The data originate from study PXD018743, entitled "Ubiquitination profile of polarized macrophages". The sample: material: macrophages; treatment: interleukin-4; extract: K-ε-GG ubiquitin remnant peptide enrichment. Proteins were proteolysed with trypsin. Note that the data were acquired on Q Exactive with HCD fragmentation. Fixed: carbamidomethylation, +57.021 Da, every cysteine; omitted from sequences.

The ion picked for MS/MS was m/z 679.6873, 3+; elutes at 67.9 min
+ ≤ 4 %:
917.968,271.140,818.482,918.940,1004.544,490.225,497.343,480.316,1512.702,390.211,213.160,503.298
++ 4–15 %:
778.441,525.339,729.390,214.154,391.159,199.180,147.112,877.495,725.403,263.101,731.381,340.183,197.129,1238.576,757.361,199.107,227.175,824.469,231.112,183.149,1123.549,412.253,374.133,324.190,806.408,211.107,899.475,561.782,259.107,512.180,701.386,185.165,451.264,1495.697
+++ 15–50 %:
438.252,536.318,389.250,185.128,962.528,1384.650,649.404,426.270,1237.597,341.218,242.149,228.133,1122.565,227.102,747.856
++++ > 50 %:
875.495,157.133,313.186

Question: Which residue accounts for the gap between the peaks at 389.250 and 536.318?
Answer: Difference 147.068, in line with phenylalanine (F) (residue mass 147.068).

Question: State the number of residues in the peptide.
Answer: 16 residues in total.

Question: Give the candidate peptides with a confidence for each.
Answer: ALQLVQFDCSPELFK[GG]K (98%)

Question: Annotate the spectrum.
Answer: 147.11 [y1], 389.25 [y2], 536.32 [y3], 649.40 [y4], 778.44 [y5], 875.50 [y6], 438.25 [y6^2], 962.53 [y7], 1122.57 [y8], 561.78 [y8^2], 1237.60 [y9], 1384.65 [y10], 1512.70 [y11], 185.13 [b2], 313.19 [b3], 426.27 [b4], 525.34 [b5], 1495.70 [y11-NH3], 747.86 [y11-H2O^2], 157.13 [a2], 497.34 [a5], 185.17 [LV-CO internal], 199.11 [PE-CO internal], 213.16 [LV internal], 214.15 [LQ-CO internal], 227.10 [PE internal], 228.13 [VQ internal], 242.15 [LQ internal], 263.10 [FD internal], 340.18 [PEL internal], 341.22 [QLV internal], 390.21 [FK[GG] internal], 391.16 [QFD internal], 490.23 [VQFD internal], 503.30 [LFK[GG] internal], 729.39 [PELFK[GG] internal]

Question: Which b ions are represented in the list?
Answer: b2, b3, b4 and b5.

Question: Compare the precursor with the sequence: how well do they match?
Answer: theoretical_mz=679.6873; error=0.0 ppm.

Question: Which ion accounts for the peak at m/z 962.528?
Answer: mz=962.528; ion=y7; description=the last 7 residues (SPELFKK), charge 1+

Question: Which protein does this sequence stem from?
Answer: E3 SUMO-protein ligase PIAS4 (Pias4, Q9JM05), residues 42 to 57.